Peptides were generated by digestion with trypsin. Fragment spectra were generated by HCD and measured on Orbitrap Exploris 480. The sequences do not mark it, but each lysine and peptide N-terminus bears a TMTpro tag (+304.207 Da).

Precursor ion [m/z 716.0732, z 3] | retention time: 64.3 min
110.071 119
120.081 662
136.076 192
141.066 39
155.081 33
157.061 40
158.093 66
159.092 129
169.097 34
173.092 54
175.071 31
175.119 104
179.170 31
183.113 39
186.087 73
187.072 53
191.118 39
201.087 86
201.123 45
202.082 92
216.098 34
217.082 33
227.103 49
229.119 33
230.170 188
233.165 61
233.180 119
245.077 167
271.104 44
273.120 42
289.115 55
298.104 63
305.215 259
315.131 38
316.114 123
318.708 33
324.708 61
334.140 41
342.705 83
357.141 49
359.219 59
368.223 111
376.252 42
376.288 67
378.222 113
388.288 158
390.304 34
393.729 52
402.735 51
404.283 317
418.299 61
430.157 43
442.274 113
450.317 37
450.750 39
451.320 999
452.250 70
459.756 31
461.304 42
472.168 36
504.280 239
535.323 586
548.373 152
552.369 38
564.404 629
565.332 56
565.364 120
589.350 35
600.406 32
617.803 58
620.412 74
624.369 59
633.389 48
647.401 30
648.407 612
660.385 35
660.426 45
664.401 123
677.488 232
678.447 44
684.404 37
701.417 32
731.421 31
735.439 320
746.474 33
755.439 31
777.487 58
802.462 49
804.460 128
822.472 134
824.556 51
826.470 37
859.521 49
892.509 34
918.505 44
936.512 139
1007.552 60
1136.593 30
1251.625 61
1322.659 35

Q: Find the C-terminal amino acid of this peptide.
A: Lysine, i.e. K.

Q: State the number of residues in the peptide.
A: Length: 14 residues.

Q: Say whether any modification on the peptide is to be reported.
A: No, nothing to report.

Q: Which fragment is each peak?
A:
- 451.320: y1 +K
- 564.404: y2 +I
- 677.488: y3 +L
- 824.556: y4 +F
- 404.283: b1 +V
- 535.323: b2 +M
- 648.407: b3 +I
- 735.439: b4 +S
- 822.472: b5 +S
- 936.512: b6 +N
- 1007.552: b7 +A
- 1136.593: b8 +E
- 1251.625: b9 +D
- 1322.659: b10 +A
- 804.460: b5-H2O
- 918.505: b6-H2O
- 376.288: a1
- 620.412: a3
- 157.061: internal-SS-H2O
- 158.093: internal-NA-CO
- 173.092: internal-AE-CO
- 175.071: internal-SS
- 183.113: internal-IS-H2O
- 186.087: internal-NA
- 187.072: internal-DA
- 201.087: internal-AE
- 201.123: internal-IS
- 202.082: internal-SN
- 217.082: internal-ED-CO
- 245.077: internal-ED
- 271.104: internal-SSN-H2O
- 273.120: internal-SNA
- 289.115: internal-SSN
- 298.104: internal-AED-H2O
- 315.131: internal-NAE
- 316.114: internal-AED
- 334.140: internal-DAF
- 430.157: internal-NAED
- 120.081: imm F
- 305.215: intact tag

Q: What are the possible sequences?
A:
1. VMISSNAEDAFLIK (99%)

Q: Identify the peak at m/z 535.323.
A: Identity of m/z 535.323: b2 - the first 2 residues (VM), charge 1+.

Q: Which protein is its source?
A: DNA-directed RNA polymerase III subunit RPC2 (POLR3B, Q9NW08), residues 869 to 882.

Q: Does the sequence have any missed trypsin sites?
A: None were missed.